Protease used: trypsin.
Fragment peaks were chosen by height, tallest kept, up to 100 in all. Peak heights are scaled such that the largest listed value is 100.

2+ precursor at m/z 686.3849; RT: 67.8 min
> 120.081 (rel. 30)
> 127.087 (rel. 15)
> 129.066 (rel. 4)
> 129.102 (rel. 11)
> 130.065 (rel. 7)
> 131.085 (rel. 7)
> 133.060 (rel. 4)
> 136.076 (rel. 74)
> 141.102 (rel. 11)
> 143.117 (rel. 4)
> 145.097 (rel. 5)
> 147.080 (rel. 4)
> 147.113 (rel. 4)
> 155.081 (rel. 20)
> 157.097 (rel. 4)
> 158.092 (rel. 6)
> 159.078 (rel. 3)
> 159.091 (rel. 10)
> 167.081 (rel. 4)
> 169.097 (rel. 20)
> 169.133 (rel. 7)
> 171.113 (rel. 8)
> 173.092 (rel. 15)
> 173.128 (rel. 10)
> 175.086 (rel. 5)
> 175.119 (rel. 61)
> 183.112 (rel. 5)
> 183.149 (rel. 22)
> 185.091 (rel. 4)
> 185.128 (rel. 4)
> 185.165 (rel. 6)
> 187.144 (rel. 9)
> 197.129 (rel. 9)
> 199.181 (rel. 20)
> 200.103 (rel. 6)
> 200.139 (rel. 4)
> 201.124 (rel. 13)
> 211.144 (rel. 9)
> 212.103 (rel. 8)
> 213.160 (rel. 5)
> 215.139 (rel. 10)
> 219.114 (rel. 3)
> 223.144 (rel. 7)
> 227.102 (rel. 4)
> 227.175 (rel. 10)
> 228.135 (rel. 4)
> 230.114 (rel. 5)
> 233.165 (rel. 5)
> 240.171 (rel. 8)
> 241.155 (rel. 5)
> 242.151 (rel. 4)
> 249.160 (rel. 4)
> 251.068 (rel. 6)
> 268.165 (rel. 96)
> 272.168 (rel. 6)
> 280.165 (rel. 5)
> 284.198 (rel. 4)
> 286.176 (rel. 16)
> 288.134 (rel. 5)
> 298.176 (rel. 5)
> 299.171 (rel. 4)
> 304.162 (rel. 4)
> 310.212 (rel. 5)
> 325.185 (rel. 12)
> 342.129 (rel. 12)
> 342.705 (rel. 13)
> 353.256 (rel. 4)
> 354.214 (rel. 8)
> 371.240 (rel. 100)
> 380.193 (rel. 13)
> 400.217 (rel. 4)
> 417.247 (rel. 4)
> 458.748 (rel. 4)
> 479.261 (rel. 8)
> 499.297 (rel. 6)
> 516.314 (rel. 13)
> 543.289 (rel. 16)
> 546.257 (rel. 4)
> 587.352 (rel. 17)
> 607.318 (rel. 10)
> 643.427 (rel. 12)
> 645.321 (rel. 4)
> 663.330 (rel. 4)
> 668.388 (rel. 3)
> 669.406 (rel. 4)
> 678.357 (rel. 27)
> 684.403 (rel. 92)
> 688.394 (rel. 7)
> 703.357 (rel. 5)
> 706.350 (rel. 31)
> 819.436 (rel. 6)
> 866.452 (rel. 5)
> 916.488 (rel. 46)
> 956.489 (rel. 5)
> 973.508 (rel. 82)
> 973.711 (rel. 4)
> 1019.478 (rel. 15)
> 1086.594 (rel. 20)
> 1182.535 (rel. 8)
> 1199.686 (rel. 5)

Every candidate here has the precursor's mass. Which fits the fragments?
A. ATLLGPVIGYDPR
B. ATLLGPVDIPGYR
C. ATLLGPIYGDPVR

ATLLGPIYGDPVR (C). Series b and y, matched ions: 10 for A, 9 for B and 12 for C.

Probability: 99%
Identified fragments:
mz,ion
136.076,Y immonium
143.117,int(LG-CO)
145.097,a2
155.081,b2-H2O
158.092,y1-NH3
169.133,int(PV-CO)
171.113,int(LG)
173.092,b2
175.119,y1
183.149,int(PI-CO)
187.144,int(TL-CO)
197.129,int(PV)
199.181,int(LL-CO)
211.144,int(PI)
215.139,int(TL)
227.175,int(LL)
268.165,b3-H2O
284.198,int(LLG)
286.176,b3
354.214,y3-NH3
371.240,y3
458.748,y8²⁺
543.289,y5
546.257,int(PIYGD)
706.350,y6
819.436,y7
916.488,y8
956.489,y9-NH3
973.508,y9
1086.594,y10
1199.686,y11